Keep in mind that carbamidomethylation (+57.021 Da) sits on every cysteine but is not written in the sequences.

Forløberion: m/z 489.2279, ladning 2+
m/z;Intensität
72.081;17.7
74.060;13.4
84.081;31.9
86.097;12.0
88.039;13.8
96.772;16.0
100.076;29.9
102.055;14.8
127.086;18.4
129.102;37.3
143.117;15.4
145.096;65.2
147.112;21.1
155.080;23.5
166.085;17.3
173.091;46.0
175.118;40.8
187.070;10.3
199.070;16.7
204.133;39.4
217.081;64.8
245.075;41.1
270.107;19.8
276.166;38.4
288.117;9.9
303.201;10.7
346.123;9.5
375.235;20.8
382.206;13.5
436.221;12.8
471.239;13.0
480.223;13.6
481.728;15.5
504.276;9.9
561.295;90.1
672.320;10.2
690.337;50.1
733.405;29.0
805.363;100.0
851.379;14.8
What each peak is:
mz,ion
175.118,y1 +R
276.166,y2 +T
375.235,y3 +V
504.276,y4 +E
561.295,y5 +G
690.337,y6 +E
805.363,y7 +D
173.091,b2 +AT
288.117,b3 +D
672.320,y6-H2O
155.080,b2-H2O
270.107,b3-H2O
145.096,a2
480.223,precursor-H2O^2+
187.070,internal EG
199.070,internal TD-H2O
217.081,internal TD
245.075,internal DE
346.123,internal TDE
72.081,V immonium
74.060,T immonium
88.039,D immonium
102.055,E immonium
Peptide: ATDEGEVTR
Conf.: 99%
Modified residues: none; Molecular formula: C38H64N12O18; Calculated mass: 976.4462 Da; Precursor error: -5.0 ppm; Share of listed intensity explained: 68%; Cleavages seen: 7 of 8; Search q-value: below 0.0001; Measured neutral mass: 976.441 Da

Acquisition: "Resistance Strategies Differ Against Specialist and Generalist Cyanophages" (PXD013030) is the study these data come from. Sample conditions: organism: Synechococcus; treatment: cyanophage infection. Peptides were produced with trypsin as the protease. Note that the data were acquired on Q Exactive with HCD fragmentation.